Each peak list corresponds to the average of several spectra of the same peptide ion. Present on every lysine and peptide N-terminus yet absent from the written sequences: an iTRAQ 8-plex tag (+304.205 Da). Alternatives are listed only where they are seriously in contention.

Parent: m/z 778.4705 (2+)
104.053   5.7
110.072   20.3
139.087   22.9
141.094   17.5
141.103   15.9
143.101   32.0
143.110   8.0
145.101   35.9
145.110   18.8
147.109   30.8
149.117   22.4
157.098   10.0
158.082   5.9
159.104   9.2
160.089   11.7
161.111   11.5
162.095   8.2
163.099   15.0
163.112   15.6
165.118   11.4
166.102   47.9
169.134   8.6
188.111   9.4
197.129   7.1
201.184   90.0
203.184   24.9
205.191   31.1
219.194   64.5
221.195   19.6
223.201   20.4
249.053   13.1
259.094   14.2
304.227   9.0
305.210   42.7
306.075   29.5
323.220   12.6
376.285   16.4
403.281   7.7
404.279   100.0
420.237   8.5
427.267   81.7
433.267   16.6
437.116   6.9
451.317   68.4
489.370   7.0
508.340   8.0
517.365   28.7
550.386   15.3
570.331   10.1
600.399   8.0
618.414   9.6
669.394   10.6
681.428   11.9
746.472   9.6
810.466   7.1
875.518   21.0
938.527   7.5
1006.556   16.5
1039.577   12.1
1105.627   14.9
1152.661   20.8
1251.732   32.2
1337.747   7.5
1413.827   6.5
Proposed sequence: VLTQEMVK
Match confidence: 0.99
Modified residues: only the fixed ones; Theoretical neutral mass: 1554.9265 Da; Bonds covered: 7 of 7; Source protein: NADP-dependent malic enzyme (maeB, P76558); Protein positions: 268-275; Organism: Escherichia coli; Order taken from the database: none
Assigned peaks: 104.05 (M immonium), 305.21 (tag ion), 376.29 (a1), 404.28 (b1), 451.32 (y1), 489.37 (a2), 517.37 (b2), 550.39 (y2), 600.40 (b3-H2O), 618.41 (b3), 681.43 (y3), 746.47 (b4), 810.47 (y4), 875.52 (b5), 938.53 (y5), 1006.56 (b6), 1039.58 (y6), 1105.63 (b7), 1152.66 (y7)

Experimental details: The sample originates from Escherichia coli. Peptides were fragmented with HCD.